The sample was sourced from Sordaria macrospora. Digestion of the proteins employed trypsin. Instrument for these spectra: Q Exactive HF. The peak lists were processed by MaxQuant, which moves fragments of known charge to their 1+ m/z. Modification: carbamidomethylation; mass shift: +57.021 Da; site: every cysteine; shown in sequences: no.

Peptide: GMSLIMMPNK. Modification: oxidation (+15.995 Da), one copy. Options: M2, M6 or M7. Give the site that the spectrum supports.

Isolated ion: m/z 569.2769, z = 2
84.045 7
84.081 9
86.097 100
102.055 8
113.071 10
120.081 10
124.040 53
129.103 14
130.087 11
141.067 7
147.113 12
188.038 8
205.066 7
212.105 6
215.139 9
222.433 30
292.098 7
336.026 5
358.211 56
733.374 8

The modification resides on M2; written in full, GM[Oxidation]SLIMMPNK. Take b2 at 205.066, b3 at 292.098 and y6 at 733.374: this evidence fits M2 and not M6. For b2 at 205.066, b3 at 292.098 and y6 at 733.374, M2 gives a match and placement on M7 gives none.

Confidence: confident
Interpreted peaks: 84.081: Imm-K-NH3, 86.097: Imm-L/I, 129.103: y1-H2O, 130.087: y1-NH3, 141.067: b2-CH4SO, 147.113: y1, 205.066: b2, 212.105: internal-PN, 292.098: b3, 358.211: y3, 733.374: y6